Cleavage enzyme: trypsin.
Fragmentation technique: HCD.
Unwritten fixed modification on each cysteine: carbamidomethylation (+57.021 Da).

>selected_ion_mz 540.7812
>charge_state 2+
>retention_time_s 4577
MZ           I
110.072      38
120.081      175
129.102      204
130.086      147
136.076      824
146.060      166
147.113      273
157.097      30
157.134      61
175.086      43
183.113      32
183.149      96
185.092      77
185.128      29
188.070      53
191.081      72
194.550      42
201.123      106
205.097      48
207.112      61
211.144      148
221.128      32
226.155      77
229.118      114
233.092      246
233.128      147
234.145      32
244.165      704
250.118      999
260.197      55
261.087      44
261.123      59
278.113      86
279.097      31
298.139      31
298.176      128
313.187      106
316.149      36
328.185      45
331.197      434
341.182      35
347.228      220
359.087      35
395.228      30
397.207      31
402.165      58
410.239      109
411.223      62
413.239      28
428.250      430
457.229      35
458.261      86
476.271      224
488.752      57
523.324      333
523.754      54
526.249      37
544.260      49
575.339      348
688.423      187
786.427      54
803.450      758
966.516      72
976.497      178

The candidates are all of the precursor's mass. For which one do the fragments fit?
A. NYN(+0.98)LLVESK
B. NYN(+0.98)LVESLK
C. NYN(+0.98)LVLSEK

Answer: B (NYN(+0.98)LVESLK).

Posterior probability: 99%
Fragment assignments: a2 250.118, immonium Y 136.076, y7 803.450, y5 575.339, y1 147.113, y4 476.271, y3 347.228, y1-H2O 129.102, y6 688.423, y1-NH3 130.086, int. N(+0.98)L 229.118, int. SL 201.123, b2 278.113, y4-H2O 458.261, y8 966.516, y2 260.197, y7-NH3 786.427, int. N(+0.98)LV 328.185, b2-NH3 261.087, int. VES 316.149, int. N(+0.98)LVE 457.229, int. SL-H2O 183.113, int. VES-H2O 298.139, int. YN(+0.98) 279.097